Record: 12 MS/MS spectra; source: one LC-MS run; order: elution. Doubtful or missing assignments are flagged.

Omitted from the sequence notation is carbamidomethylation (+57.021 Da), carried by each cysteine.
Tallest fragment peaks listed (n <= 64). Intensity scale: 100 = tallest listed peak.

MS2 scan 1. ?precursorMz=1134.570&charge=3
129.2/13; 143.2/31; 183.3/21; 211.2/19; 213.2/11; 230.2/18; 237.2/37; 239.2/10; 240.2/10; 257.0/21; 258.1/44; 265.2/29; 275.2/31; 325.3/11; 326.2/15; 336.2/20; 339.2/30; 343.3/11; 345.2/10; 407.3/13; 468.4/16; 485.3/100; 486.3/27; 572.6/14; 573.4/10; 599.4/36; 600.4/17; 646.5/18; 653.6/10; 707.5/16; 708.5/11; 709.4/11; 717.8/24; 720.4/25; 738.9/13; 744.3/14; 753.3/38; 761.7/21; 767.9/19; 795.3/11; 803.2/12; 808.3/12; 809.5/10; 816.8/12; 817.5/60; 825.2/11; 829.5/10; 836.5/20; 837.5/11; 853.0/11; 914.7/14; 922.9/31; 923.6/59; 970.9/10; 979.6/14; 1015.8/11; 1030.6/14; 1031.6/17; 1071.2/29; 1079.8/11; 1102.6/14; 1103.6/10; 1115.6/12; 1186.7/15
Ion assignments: none
Putative peptide: no peptide assigned

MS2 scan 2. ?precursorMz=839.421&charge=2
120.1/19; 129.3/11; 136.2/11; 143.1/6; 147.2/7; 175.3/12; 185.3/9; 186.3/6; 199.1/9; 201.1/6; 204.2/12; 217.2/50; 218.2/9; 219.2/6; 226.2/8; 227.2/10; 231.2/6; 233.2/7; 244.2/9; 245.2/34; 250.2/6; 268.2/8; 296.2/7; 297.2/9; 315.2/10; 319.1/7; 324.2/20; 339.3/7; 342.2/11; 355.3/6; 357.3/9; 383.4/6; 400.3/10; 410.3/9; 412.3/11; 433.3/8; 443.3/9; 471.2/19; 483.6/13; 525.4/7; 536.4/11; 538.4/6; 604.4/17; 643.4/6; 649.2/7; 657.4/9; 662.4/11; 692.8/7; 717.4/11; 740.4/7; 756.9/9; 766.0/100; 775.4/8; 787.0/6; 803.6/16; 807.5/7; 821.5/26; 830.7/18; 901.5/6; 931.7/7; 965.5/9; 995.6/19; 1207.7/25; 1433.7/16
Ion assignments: none
Putative peptide: unknown

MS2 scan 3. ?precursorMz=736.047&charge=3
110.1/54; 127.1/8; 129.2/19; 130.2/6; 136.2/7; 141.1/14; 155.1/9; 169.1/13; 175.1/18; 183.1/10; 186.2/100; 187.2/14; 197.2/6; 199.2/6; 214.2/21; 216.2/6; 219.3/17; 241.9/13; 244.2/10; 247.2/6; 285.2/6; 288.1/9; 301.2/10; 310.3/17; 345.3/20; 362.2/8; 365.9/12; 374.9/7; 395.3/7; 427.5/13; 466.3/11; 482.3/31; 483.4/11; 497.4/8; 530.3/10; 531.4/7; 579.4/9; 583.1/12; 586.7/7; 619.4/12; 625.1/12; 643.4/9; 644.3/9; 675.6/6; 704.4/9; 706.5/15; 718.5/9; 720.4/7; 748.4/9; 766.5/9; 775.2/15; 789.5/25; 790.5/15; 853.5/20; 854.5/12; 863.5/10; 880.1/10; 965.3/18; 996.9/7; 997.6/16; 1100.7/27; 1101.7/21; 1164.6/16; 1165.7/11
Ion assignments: 175.1 is y(1); 530.3 is y(4); 643.4 is y(5); 427.5 is y(7)(2+); 1164.6 is y(10); 583.1 is y(10)(2+); 675.6 is y(12)(2+); 996.9 is y(18)(2+); 214.2 is b(2); 136.2 is b(3)(2+); 186.2 is a(2); 853.5 is y(7) or y(15)(2+); 110.1 is imm. H; 1165.7 is y(10) 13C
Putative peptide: NVGDDLNEGKPTLPLLHAM[+15.9949]R (confidence 0.90)
Modifications: oxidation on M19
Intensity explained: 34%

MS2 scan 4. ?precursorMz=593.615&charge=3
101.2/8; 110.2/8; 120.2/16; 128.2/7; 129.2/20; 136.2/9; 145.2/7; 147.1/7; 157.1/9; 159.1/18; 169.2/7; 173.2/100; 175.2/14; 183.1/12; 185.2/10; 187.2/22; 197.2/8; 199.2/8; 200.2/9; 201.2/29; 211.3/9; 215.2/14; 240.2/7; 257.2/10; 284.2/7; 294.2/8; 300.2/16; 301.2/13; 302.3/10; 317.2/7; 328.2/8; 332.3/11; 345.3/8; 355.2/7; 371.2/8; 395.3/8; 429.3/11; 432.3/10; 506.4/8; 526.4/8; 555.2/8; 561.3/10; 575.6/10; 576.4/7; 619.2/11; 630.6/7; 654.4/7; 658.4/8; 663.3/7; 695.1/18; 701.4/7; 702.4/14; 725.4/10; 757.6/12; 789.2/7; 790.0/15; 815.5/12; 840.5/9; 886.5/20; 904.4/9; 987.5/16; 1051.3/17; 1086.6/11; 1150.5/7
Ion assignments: 175.2 is y(1); 619.2 is y(4); 789.2 is y(6); 395.3 is y(6)(2+); 904.4 is y(7); 1051.3 is y(8); 526.4 is y(8)(2+); 1150.5 is y(9); 790.0 is y(13)(2+); 201.2 is b(2); 157.1 is y(1)-H2O; 701.4 is y(5)-NH3; 183.1 is b(2)-H2O; 284.2 is b(3)-H2O; 355.2 is b(4)-H2O; 429.3 is b(8)-H2O(2+); 173.2 is a(2); 110.2 is imm. H; 120.2 is imm. F
Putative peptide: TVTAQQVFDAVCHM[+15.9949]R (confidence 0.99)
Modifications: oxidation on M14
Intensity explained: 39%

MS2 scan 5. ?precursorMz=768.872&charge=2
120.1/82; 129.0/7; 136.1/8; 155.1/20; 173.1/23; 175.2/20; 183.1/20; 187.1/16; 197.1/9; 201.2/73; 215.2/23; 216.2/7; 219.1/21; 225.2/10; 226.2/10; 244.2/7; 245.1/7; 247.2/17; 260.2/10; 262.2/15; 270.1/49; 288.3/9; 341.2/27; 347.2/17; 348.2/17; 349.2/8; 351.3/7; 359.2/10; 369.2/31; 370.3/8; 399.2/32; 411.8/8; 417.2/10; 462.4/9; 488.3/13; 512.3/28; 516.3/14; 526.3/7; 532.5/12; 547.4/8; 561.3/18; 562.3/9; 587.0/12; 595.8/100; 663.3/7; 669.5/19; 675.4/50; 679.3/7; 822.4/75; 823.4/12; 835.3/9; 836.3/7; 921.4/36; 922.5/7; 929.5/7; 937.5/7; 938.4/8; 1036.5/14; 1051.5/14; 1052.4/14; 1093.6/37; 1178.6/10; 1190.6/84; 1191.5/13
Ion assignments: none
Putative peptide: unknown

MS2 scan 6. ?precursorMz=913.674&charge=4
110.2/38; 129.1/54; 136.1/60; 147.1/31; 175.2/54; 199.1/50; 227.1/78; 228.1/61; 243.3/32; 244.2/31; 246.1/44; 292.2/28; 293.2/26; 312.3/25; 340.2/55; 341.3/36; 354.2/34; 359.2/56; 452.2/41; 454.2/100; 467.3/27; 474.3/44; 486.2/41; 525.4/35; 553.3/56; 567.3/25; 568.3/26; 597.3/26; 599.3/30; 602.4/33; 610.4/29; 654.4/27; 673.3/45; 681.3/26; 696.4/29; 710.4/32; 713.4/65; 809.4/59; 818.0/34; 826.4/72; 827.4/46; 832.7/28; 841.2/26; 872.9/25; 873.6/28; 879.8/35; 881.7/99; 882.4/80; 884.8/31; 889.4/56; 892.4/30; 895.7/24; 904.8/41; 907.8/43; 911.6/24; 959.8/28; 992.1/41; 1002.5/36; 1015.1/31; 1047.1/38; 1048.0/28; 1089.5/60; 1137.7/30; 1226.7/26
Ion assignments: 175.2 is y(1); 246.1 is y(2); 359.2 is y(3); 474.3 is y(4); 602.4 is y(5); 673.3 is y(6); 889.4 is y(8); 1002.5 is y(9); 1089.5 is y(10); 1226.7 is y(11); 832.7 is y(14)(2+); 992.1 is y(17)(2+); 1137.7 is y(19)(2+); 713.4 is b(6); 826.4 is b(7); 568.3 is b(5)-NH3; 110.2 is imm. H; 136.1 is imm. Y; 827.4 is b(7) 13C
Putative peptide: VQDQNQIPELNVYQCGTYQM[+15.9949]HSLSEAQDIAR (confidence 0.99)
Modifications: oxidation on M20
Intensity explained: 33%

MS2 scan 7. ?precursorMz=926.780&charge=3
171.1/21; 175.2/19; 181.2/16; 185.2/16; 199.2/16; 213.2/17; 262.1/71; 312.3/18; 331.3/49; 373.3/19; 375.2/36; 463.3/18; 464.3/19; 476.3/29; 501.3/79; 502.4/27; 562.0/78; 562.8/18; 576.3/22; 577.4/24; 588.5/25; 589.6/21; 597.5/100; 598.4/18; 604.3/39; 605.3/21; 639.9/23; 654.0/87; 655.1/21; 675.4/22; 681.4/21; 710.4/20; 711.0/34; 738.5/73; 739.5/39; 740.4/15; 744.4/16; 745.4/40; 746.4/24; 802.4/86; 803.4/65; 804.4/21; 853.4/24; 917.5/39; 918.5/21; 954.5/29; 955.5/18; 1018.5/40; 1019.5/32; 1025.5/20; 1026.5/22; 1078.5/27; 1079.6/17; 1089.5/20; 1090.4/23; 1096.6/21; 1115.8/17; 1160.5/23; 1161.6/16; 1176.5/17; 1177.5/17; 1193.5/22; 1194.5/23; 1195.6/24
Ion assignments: none
Putative peptide: not identified

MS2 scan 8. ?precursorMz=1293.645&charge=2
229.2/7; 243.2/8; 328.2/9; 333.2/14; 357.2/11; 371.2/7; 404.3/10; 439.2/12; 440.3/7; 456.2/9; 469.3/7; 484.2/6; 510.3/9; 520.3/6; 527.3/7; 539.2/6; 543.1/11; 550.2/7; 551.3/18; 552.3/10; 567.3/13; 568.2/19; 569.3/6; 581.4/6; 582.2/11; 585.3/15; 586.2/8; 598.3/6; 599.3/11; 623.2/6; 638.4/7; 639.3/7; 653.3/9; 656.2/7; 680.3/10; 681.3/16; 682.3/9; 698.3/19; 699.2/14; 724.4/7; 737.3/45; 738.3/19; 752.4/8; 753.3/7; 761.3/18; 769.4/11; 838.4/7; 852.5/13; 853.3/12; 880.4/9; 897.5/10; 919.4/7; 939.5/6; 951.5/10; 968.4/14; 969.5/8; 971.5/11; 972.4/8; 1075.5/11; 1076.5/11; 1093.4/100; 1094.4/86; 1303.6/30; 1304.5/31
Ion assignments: 333.2 is y(2); 404.3 is y(3); 551.3 is y(4); 680.3 is y(5); 737.3 is y(6); 243.2 is b(2); 371.2 is b(3); 1075.5 is y(10)-NH3; 469.3 is b(4)-NH3; 582.2 is b(5)-H2O; 681.3 is b(6)-H2O; 752.4 is b(7)-H2O; 880.4 is b(8)-H2O; 951.5 is b(9)-H2O; 738.3 is y(6) 13C
Putative peptide: IEQDNVAQATTIPIPGSNGEFAWK (confidence 0.85) / something else (confidence 0.15)
Modifications: none
Intensity explained: 23%

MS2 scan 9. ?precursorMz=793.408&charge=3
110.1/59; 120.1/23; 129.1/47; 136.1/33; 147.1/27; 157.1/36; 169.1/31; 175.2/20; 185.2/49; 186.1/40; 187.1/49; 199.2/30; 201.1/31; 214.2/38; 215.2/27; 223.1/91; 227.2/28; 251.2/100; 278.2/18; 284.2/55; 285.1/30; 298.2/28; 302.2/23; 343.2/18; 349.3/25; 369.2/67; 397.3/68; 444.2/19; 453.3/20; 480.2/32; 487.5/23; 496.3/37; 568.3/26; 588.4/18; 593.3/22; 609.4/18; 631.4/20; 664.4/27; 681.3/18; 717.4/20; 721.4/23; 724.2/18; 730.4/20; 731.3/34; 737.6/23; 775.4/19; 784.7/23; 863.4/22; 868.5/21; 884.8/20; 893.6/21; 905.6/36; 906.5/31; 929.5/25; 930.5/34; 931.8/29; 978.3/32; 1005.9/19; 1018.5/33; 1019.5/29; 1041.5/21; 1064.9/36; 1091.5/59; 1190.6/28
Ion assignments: 147.1 is y(1); 278.2 is y(2); 349.3 is y(3); 175.2 is y(3)(2+); 480.2 is y(4); 593.3 is y(5); 664.4 is y(6); 905.6 is y(8); 1018.5 is y(9); 1064.9 is y(19)(2+); 251.2 is b(2); 453.3 is b(4); 227.2 is b(4)(2+); 568.3 is b(5); 731.3 is b(6); 631.4 is b(11)(2+); 737.6 is b(13)(2+); 893.6 is b(16)(2+); 129.1 is y(1)-H2O; 775.4 is y(7)-NH3; 223.1 is a(2); 110.1 is imm. H; 136.1 is imm. Y
Putative peptide: HITTDYKDETGVLLQALMAMK (confidence 0.99)
Modifications: none
Intensity explained: 39%

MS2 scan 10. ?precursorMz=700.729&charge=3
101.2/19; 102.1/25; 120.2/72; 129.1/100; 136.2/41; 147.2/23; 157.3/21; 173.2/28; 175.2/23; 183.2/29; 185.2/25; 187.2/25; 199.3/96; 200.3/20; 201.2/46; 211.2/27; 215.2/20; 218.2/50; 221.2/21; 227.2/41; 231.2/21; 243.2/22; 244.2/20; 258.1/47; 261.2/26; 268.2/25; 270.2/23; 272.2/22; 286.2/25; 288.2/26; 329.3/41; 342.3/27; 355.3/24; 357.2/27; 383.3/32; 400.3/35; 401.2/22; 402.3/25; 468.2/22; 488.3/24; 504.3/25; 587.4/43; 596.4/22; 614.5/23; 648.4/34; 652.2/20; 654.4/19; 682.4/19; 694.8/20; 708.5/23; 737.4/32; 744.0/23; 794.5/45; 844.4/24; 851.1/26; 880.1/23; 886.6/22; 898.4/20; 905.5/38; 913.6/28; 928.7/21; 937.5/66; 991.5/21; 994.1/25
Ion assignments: 147.2 is y(1); 218.2 is y(2); 243.2 is y(5)(2+); 898.4 is y(9); 937.5 is y(19)(2+); 994.1 is y(20)(2+); 227.2 is b(2); 886.6 is b(9); 844.4 is b(17)(2+); 129.1 is y(1)-H2O; 468.2 is y(5)-NH3; 199.3 is a(2); 286.2 is a(3); 400.3 is y(8)(2+) or b(8)(2+)
Putative peptide: ILSIALTSSAMNVEKGAPVAK (confidence 0.95)
Modifications: none
Intensity explained: 29%

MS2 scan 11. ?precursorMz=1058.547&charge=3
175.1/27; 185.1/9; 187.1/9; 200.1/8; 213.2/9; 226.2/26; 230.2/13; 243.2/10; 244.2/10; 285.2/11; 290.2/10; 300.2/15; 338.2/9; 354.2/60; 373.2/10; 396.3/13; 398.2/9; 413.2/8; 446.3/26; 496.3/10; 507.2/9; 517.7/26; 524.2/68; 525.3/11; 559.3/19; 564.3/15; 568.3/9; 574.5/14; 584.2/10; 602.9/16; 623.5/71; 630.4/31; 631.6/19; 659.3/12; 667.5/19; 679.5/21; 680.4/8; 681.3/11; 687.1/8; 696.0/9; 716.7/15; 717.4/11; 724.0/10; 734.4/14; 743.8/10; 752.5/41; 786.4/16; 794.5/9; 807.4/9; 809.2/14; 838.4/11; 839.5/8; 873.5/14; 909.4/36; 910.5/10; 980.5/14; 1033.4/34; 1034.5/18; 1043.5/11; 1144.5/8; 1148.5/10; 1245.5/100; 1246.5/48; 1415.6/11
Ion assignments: 175.1 is y(1); 290.2 is y(2); 446.3 is y(4); 559.3 is y(5); 630.4 is y(6); 786.4 is y(8); 873.5 is y(9); 1033.4 is y(10); 1148.5 is y(11); 1245.5 is y(12); 623.5 is y(12)(2+); 1415.6 is y(14); 743.8 is y(15)(2+); 396.3 is b(4); 524.2 is b(5); 734.4 is b(7); 752.5 is b(14)(2+); 809.2 is b(15)(2+); 507.2 is b(5)-NH3; 717.4 is b(7)-NH3; 496.3 is a(5); 525.3 is b(5) 13C; 1034.5 is y(10) 13C; 1246.5 is y(12) 13C
Putative peptide: GLPQQPIDQNLLDALAAGLPDCSGVALGVDR (confidence 0.99)
Modifications: only the fixed ones
Intensity explained: 53%

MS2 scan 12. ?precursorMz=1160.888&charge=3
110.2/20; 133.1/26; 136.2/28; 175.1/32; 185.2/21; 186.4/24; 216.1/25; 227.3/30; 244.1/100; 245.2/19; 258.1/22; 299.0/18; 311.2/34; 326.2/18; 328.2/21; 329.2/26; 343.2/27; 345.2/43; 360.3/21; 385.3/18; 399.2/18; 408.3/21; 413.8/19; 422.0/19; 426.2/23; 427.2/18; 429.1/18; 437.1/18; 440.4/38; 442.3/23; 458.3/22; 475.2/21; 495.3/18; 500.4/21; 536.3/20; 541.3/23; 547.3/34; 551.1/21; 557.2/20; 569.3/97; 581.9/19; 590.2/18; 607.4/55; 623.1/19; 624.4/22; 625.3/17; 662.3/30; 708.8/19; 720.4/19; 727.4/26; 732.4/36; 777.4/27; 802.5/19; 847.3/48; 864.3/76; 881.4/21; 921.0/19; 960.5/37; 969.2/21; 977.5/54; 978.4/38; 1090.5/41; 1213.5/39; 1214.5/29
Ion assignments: 175.1 is y(1); 547.3 is y(5); 662.3 is y(6); 777.4 is y(7); 864.3 is y(8); 977.5 is y(9); 1090.5 is y(10); 440.4 is b(4); 569.3 is b(5); 732.4 is b(6); 847.3 is b(7); 960.5 is b(8); 541.3 is a(5); 136.2 is imm. Y; 978.4 is y(9) 13C
Putative peptide: [-17.0265]-QISQEYDLFLTDNPSNLTASGLLLSDDESGVR (confidence 0.90)
Modifications: cyclisation to pyroglutamate on the N-terminus
Intensity explained: 35%

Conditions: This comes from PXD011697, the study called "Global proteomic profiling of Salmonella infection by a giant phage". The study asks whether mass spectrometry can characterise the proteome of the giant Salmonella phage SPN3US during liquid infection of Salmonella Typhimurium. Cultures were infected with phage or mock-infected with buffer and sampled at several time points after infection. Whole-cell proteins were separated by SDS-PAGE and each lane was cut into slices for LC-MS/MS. Conditions of this sample: organism: Salmonella enterica serovar Typhimurium; material: cells; medium: M9CA medium with glucose. The sample was digested using trypsin. The mass spectrometer used for acquisition was Orbitrap Fusion Lumos. Expect fragment mass errors of up to 0.5 m/z.